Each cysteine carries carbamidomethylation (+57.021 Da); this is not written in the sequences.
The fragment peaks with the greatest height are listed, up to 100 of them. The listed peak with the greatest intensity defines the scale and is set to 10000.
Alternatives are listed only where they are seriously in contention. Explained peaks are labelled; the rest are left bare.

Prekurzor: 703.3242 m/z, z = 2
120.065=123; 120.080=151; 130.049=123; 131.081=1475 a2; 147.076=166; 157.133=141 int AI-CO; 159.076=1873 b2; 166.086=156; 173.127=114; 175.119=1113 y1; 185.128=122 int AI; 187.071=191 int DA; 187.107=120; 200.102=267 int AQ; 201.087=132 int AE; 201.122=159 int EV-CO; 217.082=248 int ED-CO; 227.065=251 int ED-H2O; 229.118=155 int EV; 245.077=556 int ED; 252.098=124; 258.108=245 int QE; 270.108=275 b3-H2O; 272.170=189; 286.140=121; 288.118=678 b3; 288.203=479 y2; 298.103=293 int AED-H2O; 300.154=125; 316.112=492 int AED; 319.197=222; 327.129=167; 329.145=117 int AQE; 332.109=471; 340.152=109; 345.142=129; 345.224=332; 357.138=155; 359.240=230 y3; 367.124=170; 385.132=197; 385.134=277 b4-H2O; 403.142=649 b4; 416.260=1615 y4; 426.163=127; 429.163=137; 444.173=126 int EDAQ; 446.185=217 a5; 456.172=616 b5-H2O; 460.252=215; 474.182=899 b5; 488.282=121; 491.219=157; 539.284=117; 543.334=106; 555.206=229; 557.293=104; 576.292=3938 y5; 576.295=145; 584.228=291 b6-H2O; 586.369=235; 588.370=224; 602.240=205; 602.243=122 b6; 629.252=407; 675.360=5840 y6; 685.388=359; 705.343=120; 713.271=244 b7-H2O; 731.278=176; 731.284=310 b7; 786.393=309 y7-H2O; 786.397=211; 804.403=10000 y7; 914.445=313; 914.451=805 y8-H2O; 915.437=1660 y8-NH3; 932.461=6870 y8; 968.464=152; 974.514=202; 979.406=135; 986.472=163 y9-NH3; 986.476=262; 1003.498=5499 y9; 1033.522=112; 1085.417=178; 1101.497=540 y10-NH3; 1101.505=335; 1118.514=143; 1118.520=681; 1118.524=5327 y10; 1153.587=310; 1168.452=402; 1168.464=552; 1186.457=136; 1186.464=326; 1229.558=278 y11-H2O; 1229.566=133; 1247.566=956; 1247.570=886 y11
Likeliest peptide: SAEDAQEVCGAIR (99%)
Modifications: only the fixed ones
Formula: C55H92N18O23S
Theoretical neutral mass: 1404.6303 Da
Cleavages seen: 11 of 12
Species: Schaalia odontolytica
Precursor neutral mass: 1404.634 Da
Specificity: one end was not made by the enzyme
Residues whose order the peaks leave open: S1-A2

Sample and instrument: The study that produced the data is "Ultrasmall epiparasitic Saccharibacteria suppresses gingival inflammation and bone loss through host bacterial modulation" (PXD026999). The sample was sourced from Schaalia odontolytica. Experimental condition: material: cell wall; medium: brain heart infusion (BHI) broth; time: 24 h growth; extract: mutanolysin-released cell wall proteins. Peptides were produced with trypsin as the protease. Data were collected on Orbitrap Fusion.